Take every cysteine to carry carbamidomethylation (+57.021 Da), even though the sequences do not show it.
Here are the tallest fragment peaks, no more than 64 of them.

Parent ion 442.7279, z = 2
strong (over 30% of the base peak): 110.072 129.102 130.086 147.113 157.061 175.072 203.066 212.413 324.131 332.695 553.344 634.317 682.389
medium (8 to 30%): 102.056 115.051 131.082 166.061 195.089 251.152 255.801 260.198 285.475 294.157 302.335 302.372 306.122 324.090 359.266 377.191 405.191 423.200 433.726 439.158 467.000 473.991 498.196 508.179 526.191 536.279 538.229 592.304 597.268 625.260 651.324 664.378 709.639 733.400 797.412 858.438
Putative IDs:
#1 SDEGHVLK | 0.99
Error: +1.5 ppm; Bonds covered: 6 of 7; Order not fixed by the main ion series: G4-H5
Annotation: 102.056 = Imm-E; 110.072 = Imm-H; 129.102 = y(1)-H2O; 130.086 = y(1)-NH3; 147.113 = y(1); 175.072 = a(2); 195.089 = GH internal; 203.066 = b(2); 260.198 = y(2); 294.157 = GHV internal; 306.122 = EGH-H2O internal; 324.131 = EGH internal; 332.695 = y(6)-H2O²⁺; 359.266 = y(3); 423.200 = EGHV internal; 433.726 = prec-H2O²⁺; 439.158 = DEGH internal; 498.196 = a(5); 508.179 = b(5)-H2O; 526.191 = b(5); 553.344 = y(5); 597.268 = a(6); 625.260 = b(6); 664.378 = y(6)-H2O; 682.389 = y(6); 797.412 = y(7)

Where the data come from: This sample is of Saccharomyces cerevisiae origin. Mitochondria (1 mg) isolated by differential centrifugation, solubilised in 1% digitonin, separated by blue native gradient PAGE, cryo-sliced (300 µm); slices digested and analysed by LC-MS/MS on an Orbitrap Exploris 480. Recorded for this sample: material: isolated mitochondria; extract: digitonin-solubilised protein complexes, blue native gel slice; fraction: gel slice 113. Protease: trypsin. Which instrument? Orbitrap Exploris 480.